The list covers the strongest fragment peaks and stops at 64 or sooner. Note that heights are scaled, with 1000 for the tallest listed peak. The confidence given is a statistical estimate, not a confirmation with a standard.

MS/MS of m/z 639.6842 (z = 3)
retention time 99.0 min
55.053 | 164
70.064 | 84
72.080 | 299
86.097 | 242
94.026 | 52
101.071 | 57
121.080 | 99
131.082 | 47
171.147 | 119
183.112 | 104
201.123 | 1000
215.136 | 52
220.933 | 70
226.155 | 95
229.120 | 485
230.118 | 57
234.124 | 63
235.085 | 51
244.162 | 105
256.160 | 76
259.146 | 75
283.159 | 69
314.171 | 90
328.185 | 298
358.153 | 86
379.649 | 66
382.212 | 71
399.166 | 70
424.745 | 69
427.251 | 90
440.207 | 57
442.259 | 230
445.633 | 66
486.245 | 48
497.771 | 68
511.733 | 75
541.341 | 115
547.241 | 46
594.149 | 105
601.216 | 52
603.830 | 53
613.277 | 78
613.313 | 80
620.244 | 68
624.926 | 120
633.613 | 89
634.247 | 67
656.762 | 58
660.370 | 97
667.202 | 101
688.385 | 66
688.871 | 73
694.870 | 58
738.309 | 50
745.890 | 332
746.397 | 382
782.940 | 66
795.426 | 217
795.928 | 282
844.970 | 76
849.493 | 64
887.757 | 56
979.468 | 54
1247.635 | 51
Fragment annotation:
- 244.162: y2 +PK
- 442.259: y4 +PT
- 541.341: y5 +V
- 424.745: y8++ +GLH
- 688.385: y13++
- 745.890: y14++ +D
- 795.426: y15++ +V
- 844.970: y16++ +V
- 229.120: b2 +DL
- 328.185: b3 +V
- 427.251: b4 +V
- 226.155: y2-H2O
- 660.370: y6-H2O
- 201.123: a2
- 314.171: internal VVD
- 70.064: Imm-P
- 72.080: Imm-V
- 86.097: Imm-L/I
- 746.397: y14++ 13C
- 795.928: y15++ 13C
ID: DLVVDGLEDIGLHVPTPK (confidence 90%)
PTMs: none
Precursor mass error: +2.8 ppm
Matched intensity: 60%
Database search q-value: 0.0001
Protein: Aminotransferase (avtA, I3R555)
Neutral mass: 1916.031 Da
Residues the ladder does not order: D1-L2, G6-I10, G11-H13, P15-T16, P17-K18

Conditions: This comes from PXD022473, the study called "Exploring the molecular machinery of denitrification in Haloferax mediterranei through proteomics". Origin (species): Haloferax mediterranei ATCC 33500. The sample: strain: R-4 (ATCC 33500); material: membrane fraction (detergent micelles); genotype: wild type; treatment: anaerobic with 50 mM nitrate (denitrifying); time: 6 days anaerobic incubation; medium: 20% salt water with 0.5% yeast extract; extract: Triton X-100 solubilised membrane proteins; method: reversed-phase peptide LC, positive ESI QTOF, Auto MS/MS. Digestion protease: trypsin. Fragment ions were generated by CID.